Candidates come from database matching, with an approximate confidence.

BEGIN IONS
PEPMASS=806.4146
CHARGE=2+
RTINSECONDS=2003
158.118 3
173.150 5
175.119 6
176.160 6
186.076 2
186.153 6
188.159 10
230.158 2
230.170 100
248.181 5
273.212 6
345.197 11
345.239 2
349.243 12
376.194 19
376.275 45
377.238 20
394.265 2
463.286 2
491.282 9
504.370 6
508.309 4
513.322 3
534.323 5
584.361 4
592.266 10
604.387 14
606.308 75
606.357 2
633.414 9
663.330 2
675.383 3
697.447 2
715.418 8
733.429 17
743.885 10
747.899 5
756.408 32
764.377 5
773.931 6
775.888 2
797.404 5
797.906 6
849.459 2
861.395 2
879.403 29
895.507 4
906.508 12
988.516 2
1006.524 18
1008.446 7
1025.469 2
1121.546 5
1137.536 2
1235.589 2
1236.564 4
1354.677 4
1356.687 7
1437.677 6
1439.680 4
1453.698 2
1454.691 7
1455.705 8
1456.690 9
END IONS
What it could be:
  [TMT6plex]-FNDGTDEK[Succinyl]K[TMT6plex] (confidence 90%)
Modifications: a TMT 6/10/11-plex tag on the N-terminus, succinylation on K8 and a TMT 6/10/11-plex tag on K9; Chemical formula: C64[13C]8H112N14[15N]2O25; Share of listed intensity explained: 60%; Backbone bonds with an ion: 8 of 8; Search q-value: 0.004; Protein: ATP synthase F(1) complex subunit alpha, mitochondrial (Atp5f1a, Q03265); Organism: Mus musculus; Neutral mass: 1610.815 Da; Residues whose order the peaks leave open: none
Peak identities:
mz,ion
376.275,y1
604.387,y2
733.429,y3
1006.524,y6
1121.546,y7
1235.589,y8
377.238,b1
491.282,b2
606.308,b3
663.330,b4
764.377,b5
879.403,b6
1008.446,b7
1236.564,b8
715.418,y3-H2O
988.516,y6-H2O
861.395,b6-H2O
349.243,a1
463.286,a2
797.404,precursor-H2O²⁺
797.906,precursor-NH3²⁺
230.170,intact tag

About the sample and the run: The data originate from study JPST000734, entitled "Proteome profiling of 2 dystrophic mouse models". The sample comes from Mus musculus. Sample details: strain: C57BL/6 background; material: tibialis anterior muscle; health: mixed: healthy and Duchenne muscular dystrophy models; time: 16 weeks of age; multiplexed genotypes: wild type, mdx, mdx52 (3 mice each); fraction: IEF fraction 12. The protease used was trypsin. The instrument was Q Exactive, and the fragmentation method was HCD.